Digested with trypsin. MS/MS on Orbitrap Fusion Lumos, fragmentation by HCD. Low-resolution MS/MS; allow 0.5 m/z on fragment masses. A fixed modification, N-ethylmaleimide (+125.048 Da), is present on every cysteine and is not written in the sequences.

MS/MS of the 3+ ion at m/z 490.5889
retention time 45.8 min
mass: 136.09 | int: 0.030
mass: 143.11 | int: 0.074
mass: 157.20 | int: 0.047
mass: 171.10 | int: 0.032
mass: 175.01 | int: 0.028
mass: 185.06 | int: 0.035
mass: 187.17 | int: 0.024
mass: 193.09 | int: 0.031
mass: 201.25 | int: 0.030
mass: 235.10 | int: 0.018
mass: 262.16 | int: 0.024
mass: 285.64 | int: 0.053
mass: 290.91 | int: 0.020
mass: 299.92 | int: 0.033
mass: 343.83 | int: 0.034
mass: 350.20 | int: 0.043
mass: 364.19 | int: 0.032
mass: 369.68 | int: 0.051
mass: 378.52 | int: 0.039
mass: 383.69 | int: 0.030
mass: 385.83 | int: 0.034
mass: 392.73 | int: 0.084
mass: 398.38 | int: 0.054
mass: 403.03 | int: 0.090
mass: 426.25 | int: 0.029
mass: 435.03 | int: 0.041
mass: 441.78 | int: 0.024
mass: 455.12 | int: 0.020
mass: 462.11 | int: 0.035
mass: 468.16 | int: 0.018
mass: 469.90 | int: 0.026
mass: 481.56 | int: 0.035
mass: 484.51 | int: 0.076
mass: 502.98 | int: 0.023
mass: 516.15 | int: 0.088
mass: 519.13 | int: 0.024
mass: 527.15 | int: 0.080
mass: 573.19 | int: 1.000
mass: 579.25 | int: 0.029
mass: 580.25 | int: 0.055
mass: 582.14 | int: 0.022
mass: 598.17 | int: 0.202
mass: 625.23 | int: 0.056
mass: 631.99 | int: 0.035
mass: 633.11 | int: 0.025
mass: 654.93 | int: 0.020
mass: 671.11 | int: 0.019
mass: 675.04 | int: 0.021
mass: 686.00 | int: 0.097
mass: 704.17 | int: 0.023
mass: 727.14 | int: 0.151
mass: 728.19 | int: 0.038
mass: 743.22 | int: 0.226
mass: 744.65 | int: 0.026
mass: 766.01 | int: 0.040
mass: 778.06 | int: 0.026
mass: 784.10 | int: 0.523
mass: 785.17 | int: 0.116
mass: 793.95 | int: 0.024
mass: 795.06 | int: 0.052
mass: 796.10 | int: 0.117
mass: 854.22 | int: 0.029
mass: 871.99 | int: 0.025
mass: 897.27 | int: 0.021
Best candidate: ARELGAEGIGLCR [confident]
Calculated mass: 1468.7456 Da
Matched peaks: 175.01: y1, 403.03: y2, 516.15: y3, 573.19: y4, 743.22: y6, 527.15: b5, 598.17: b6, 727.14: b7, 784.10: b8, 392.73: b8++, 897.27: b9, 728.19: b7 iso1, 785.17: b8 iso1